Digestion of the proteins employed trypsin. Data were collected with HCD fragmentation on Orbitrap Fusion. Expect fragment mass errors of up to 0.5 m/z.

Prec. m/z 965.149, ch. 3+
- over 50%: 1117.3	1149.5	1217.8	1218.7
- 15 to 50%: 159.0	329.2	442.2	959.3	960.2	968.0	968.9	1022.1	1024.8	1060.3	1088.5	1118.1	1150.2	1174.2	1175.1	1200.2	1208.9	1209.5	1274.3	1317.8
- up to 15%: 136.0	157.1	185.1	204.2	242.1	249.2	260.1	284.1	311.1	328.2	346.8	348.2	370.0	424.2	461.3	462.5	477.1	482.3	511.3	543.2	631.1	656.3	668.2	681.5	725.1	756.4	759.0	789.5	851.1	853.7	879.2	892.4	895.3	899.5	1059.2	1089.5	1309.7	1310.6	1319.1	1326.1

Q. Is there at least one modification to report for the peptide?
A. The answer is no.

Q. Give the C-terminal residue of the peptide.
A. The residue is arginine (R).

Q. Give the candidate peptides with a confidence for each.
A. SATSLSNGGAIQTQESGIKESLSWGTQR
How sure: 99%

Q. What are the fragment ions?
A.
ion	m/z
y(4)	461.3
y(12)++	681.5
y(13)++	725.1
y(14)++	789.5
y(15)++	853.7
y(17)++	968.0
y(18)++	1024.8
y(19)++	1060.3
y(20)++	1088.5
y(21)++	1117.3
y(22)++	1174.2
y(23)++	1217.8
y(24)++	1274.3
y(25)++	1317.8
b(3)	260.1
y(1)-H2O	157.1
b(3)-H2O	242.1
b(4)-H2O	329.2
b(5)-H2O	442.2

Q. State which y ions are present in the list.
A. y4, y12, y13, y14, y15, y17, y18, y19, y20, y21, y22, y23, y24 and y25.